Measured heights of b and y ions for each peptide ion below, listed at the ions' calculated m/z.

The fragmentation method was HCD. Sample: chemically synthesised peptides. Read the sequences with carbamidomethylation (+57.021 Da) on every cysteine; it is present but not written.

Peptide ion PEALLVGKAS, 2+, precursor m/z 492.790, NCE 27
106.05 : 7 = y1
177.09 : 17 = y2
227.10 : 100 = b2
298.14 : 86 = b3
305.18 : 13 = y3
362.20 : 57 = y4
404.75 : 5 = b8²⁺
411.22 : 49 = b4
440.27 : 62 = b9²⁺
461.27 : 45 = y5
524.31 : 35 = b5
574.36 : 36 = y6
623.38 : 22 = b6
680.40 : 6 = b7
687.44 : 14 = y7
758.48 : 39 = y8
808.49 : 6 = b8
879.53 : 2 = b9
887.52 : 17 = y9

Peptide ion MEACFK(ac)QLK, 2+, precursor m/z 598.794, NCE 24
147.11 : 16 = y1
260.20 : 11 = y2
261.09 : 52 = b2
332.13 : 23 = b3
388.26 : 10 = y3
433.23 : 13 = y6²⁺
468.75 : 25 = y7²⁺
492.16 : 4 = b4
533.27 : 3 = y8²⁺
558.36 : 13 = y4
705.43 : 32 = y5
865.46 : 37 = y6
936.50 : 100 = y7
1065.54 : 23 = y8

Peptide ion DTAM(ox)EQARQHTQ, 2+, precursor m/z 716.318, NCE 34
147.08 : 33 = y1
217.08 : 33 = b2
248.12 : 100 = y2
288.12 : 33 = b3
385.18 : 46 = y3
435.15 : 39 = b4
513.24 : 16 = y4
564.20 : 14 = b5
572.76 : 19 = y9²⁺
592.76 : 88 = b10²⁺
608.28 : 48 = y10²⁺
643.28 : 83 = b11²⁺
658.80 : 38 = y11²⁺
669.34 : 52 = y5
692.26 : 11 = b6
740.38 : 61 = y6
868.44 : 63 = y7
919.39 : 27 = b8
997.48 : 82 = y8
1047.45 : 58 = b9
1144.52 : 17 = y9
1184.51 : 30 = b10

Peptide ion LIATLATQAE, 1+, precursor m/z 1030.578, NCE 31
148.06 : 5 = y1
227.18 : 35 = b2
298.21 : 37 = b3
347.16 : 14 = y3
399.26 : 100 = b4
448.20 : 16 = y4
512.34 : 31 = b5
519.24 : 9 = y5
583.38 : 30 = b6
632.33 : 5 = y6
684.43 : 12 = b7
812.49 : 9 = b8
883.52 : 14 = b9

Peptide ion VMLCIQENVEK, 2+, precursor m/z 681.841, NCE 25
147.11 : 10 = y1
231.12 : 100 = b2
276.16 : 13 = y2
344.20 : 24 = b3
375.22 : 6 = y3
489.27 : 13 = y4
504.23 : 15 = b4
510.24 : 15 = y8²⁺
566.79 : 59 = y9²⁺
617.31 : 7 = b5
618.31 : 22 = y5
632.31 : 14 = y10²⁺
745.37 : 3 = b6
746.37 : 50 = y6
859.45 : 53 = y7
874.42 : 2 = b7
988.46 : 2 = b8
1019.48 : 66 = y8
1087.53 : 2 = b9
1132.57 : 65 = y9
1216.57 : 2 = b10
1263.61 : 5 = y10

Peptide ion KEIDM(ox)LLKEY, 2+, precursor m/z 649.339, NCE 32
182.08 : 26 = y1
258.14 : 21 = b2
311.12 : 17 = y2
371.23 : 28 = b3
439.22 : 57 = y3
558.80 : 70 = b9²⁺
746.38 : 60 = b6
812.42 : 17 = y6
859.46 : 100 = b7
927.45 : 19 = y7
987.55 : 21 = b8
1040.53 : 26 = y8

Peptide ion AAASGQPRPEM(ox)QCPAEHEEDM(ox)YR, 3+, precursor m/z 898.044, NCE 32
143.08 : 100 = b2
175.12 : 23 = y1
214.12 : 47 = b3
301.15 : 23 = b4
338.18 : 10 = y2
358.17 : 17 = b5
485.22 : 47 = y3
486.23 : 47 = b6
498.20 : 63 = y7²⁺
562.72 : 13 = y8²⁺
600.24 : 20 = y4
620.79 : 10 = b12²⁺
646.76 : 93 = y10²⁺
700.81 : 13 = b13²⁺
726.78 : 13 = y11²⁺
729.29 : 33 = y5
739.38 : 27 = b8
849.37 : 20 = b16²⁺
858.33 : 77 = y6
917.90 : 20 = b17²⁺
965.48 : 30 = b10
977.37 : 10 = y15²⁺
982.42 : 13 = b18²⁺
995.39 : 80 = y7
1046.94 : 13 = b19²⁺
1103.95 : 43 = y17²⁺
1104.46 : 67 = b20²⁺
1112.52 : 17 = b11
1124.43 : 37 = y8
1167.98 : 7 = y18²⁺
1195.47 : 20 = y9
1196.49 : 27 = y19²⁺
1240.01 : 13 = y20²⁺
1275.53 : 20 = y21²⁺
1292.52 : 70 = y10
1400.60 : 27 = b13
1568.69 : 7 = b15
1697.74 : 7 = b16

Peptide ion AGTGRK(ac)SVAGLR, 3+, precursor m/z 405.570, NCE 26
129.07 : 8 = b2
175.12 : 7 = y1
208.63 : 3 = y4²⁺
230.11 : 2 = b3
258.17 : 1 = y5²⁺
288.20 : 2 = y2
345.22 : 26 = y3
386.74 : 2 = y7²⁺
400.22 : 2 = b8²⁺
416.26 : 72 = y4
464.79 : 3 = y8²⁺
493.30 : 41 = y9²⁺
515.33 : 12 = y5
543.82 : 56 = y10²⁺
572.33 : 100 = y11²⁺
602.36 : 5 = y6
613.34 : 2 = b6
700.37 : 5 = b7
772.47 : 2 = y7
799.44 : 3 = b8

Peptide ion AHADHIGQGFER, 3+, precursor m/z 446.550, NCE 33
175.12 : 21 = y1
209.10 : 43 = b2
226.12 : 2 = y3²⁺
266.62 : 15 = b5²⁺
280.14 : 6 = b3
304.16 : 4 = y2
323.16 : 2 = b6²⁺
351.67 : 3 = b7²⁺
395.17 : 13 = b4
415.70 : 1 = b8²⁺
444.21 : 2 = b9²⁺
451.23 : 5 = y3
472.24 : 9 = y8²⁺
508.25 : 29 = y4
529.75 : 2 = y9²⁺
532.23 : 37 = b5
565.27 : 8 = y10²⁺
633.80 : 2 = y11²⁺
636.31 : 13 = y5
693.33 : 100 = y6
702.33 : 2 = b7
806.42 : 16 = y7
943.47 : 1 = y8

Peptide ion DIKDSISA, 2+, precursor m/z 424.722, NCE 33
177.09 : 100 = y2
229.12 : 14 = b2
357.21 : 9 = b3
472.24 : 26 = b4
559.27 : 39 = b5
620.33 : 21 = y6
672.36 : 8 = b6
759.39 : 2 = b7

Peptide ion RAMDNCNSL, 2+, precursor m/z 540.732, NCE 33
132.10 : 31 = y1
219.13 : 43 = y2
228.15 : 15 = b2
294.63 : 18 = b5²⁺
359.19 : 44 = b3
374.65 : 14 = b6²⁺
474.21 : 75 = b4
475.18 : 30 = b8²⁺
588.26 : 100 = b5
748.29 : 77 = b6
862.33 : 78 = b7
949.36 : 29 = b8

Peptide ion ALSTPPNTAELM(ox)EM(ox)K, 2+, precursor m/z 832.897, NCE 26
185.13 : 6 = b2
272.16 : 2 = b3
294.15 : 1 = y2
373.21 : 3 = b4
570.23 : 2 = y4
598.27 : 1 = y10²⁺
646.80 : 100 = y11²⁺
683.31 : 2 = y5
697.32 : 10 = y12²⁺
740.84 : 3 = y13²⁺
812.35 : 2 = y6
883.39 : 2 = y7
1195.53 : 7 = y10
1292.59 : 23 = y11
1480.67 : 1 = y13

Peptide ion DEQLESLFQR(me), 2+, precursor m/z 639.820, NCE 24
189.13 : 9 = y1
245.08 : 28 = b2
317.19 : 15 = y2
373.14 : 76 = b3
397.21 : 1 = y6²⁺
464.26 : 41 = y3
486.22 : 33 = b4
517.79 : 30 = y8²⁺
577.35 : 20 = y4
615.26 : 19 = b5
664.38 : 82 = y5
702.29 : 6 = b6
793.42 : 100 = y6
815.38 : 3 = b7
906.50 : 66 = y7
962.45 : 3 = b8
1034.56 : 13 = y8
1090.51 : 1 = b9

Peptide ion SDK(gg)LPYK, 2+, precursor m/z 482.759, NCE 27
147.11 : 23 = y1
203.07 : 19 = b2
310.18 : 15 = y2
381.73 : 16 = y5²⁺
407.23 : 100 = y3
439.24 : 12 = y6²⁺
445.20 : 20 = b3
520.31 : 36 = y4
558.29 : 29 = b4
655.34 : 3 = b5
762.45 : 26 = y5
818.40 : 6 = b6
877.48 : 6 = y6